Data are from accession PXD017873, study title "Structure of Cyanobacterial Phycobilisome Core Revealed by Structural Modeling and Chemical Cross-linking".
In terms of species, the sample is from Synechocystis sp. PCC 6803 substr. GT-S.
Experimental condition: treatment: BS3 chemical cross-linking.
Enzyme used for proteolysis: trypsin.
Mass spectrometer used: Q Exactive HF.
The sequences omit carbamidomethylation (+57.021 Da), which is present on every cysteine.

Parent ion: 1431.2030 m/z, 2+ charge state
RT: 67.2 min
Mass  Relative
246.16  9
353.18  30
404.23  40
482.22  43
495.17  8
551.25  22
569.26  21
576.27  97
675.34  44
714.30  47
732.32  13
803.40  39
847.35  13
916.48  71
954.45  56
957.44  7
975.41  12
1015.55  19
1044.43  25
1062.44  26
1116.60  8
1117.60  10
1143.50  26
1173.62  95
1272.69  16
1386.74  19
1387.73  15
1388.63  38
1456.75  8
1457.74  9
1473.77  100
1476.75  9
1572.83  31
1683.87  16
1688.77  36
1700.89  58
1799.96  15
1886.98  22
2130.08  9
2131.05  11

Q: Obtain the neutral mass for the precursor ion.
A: 2860.391 Da, which is the difference m/z − 1.00728 multiplied by 2.

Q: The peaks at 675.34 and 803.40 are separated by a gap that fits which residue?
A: The match is glutamine (Q): gap 128.06, residue mass 128.06.

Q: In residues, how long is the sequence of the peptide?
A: Its length is 27 residues.

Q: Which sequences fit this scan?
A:
1. [Gln->pyro-Glu]-QQIESYDQSVQVSNVGTVLQVGDGTAR (0.99)

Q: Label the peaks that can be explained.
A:
ion	m/z
y2 +AR	246.16
y4 +GT	404.23
y6 +GD	576.27
y7 +V	675.34
y8 +Q	803.40
y9 +L	916.48
y10 +V	1015.55
y11 +T	1116.60
y12 +G	1173.62
y13 +V	1272.69
y14 +N	1386.74
y15 +S	1473.77
y16 +V	1572.83
y17 +Q	1700.89
y18 +V	1799.96
y19 +S	1886.98
y21 +DQ	2130.08
b3 +[Gln->pyro-Glu]-QQI	353.18
b4 +E	482.22
b5 +S	569.26
b6 +Y	732.32
b7 +D	847.35
b8 +Q	975.41
b9 +S	1062.44
b12 +VQV	1388.63
b15 +SNV	1688.77
y15-17	1456.75
y17-17	1683.87
b5-18	551.25
b6-18	714.30
b9-18	1044.43
b10-18	1143.50
ESYD internal	495.17
y11 M+1	1117.60
y15-17 M+1	1457.74

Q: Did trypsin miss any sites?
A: There are none.

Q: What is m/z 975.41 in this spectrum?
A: m/z 975.41, ion b8, the first 8 residues (QQIESYDQ), charge 1+.

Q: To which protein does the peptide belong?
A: ATP synthase subunit alpha (atpA, P27179), residues 15 to 41.